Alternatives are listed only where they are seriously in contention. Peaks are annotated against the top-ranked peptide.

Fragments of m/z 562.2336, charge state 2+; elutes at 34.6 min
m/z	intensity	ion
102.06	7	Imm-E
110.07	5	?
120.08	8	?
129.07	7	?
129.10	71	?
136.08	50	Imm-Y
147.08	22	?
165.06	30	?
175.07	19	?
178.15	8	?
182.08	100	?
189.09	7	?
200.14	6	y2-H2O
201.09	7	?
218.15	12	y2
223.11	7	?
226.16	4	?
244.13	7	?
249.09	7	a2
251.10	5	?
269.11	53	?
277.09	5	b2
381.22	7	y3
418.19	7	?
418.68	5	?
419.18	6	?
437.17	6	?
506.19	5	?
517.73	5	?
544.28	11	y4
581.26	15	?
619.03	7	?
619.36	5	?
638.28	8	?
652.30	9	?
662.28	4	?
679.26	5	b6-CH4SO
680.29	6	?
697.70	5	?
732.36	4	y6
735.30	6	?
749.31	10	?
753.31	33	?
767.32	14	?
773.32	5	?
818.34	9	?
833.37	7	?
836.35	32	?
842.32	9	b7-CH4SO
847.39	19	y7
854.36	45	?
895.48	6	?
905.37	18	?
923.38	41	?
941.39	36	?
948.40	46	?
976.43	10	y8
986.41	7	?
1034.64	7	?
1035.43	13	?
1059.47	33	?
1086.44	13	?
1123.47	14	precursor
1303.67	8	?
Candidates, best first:
1) M[+15.9949]EDSTYYKA (0.90)
Mods: oxidation on M1 | Chemical formula: C48H70N10O19S | Theoretical neutral mass: 1122.4539 Da | Matched intensity: 16% | Cleavages seen: 6 of 8 | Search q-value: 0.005 | Protein: Focal adhesion kinase 1 (PTK2, Q05397) | Position in protein: 571-579 | Protein's organism: Homo sapiens | Observed mass: 1122.453 Da | Residues the ladder does not order: S4-T5, K8-A9
Further peaks fit a co-eluting peptide: SSDKYGDTSY (2+), giving b2 175.07, y1 182.08, y2 269.11, b4 418.19, b5 581.26, b6 638.28, b7 753.31, y7 833.37, b8 854.36, b9 941.39, y8 948.40, y9 1035.43

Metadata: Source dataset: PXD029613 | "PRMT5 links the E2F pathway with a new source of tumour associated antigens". The sample material stems from Homo sapiens. The sample: strain: HCT116; material: colon cancer cells. No protease was used to prepare these peptides. MS instrument: Orbitrap Fusion Lumos.